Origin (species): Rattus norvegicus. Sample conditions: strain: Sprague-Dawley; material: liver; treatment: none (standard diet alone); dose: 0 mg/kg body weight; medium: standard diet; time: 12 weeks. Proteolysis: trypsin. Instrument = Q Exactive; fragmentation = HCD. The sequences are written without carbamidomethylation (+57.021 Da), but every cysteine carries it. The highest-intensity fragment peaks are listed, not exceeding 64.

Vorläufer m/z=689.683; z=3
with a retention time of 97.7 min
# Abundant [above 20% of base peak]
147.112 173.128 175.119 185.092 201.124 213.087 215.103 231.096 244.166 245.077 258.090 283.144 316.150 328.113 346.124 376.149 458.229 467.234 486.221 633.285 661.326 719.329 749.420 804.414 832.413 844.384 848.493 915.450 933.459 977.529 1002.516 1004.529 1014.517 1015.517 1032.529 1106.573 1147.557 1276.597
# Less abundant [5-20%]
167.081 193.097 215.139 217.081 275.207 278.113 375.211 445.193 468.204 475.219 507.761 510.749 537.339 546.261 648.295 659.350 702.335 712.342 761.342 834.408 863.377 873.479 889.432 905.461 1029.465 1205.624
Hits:
#1 PSETAFQTVEEVPDYVKK (0.99)
Chemical formula: C93H143N21O32; Intensity explained: 28%; Cleavages seen: 12 of 17; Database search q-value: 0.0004; Observed mass: 2066.027 Da
Identified fragments:
147.112  y1
167.081  b2-H2O
185.092  b2
275.207  y2
375.211  y6²⁺
376.149  PDY internal
468.204  b5-H2O
475.219  VPDY internal
486.221  b5
537.339  y4
633.285  b6
749.420  y6
761.342  b7
844.384  b8-H2O
848.493  y7
933.459  y16-NH3²⁺
977.529  y8
1106.573  y9
1205.624  y10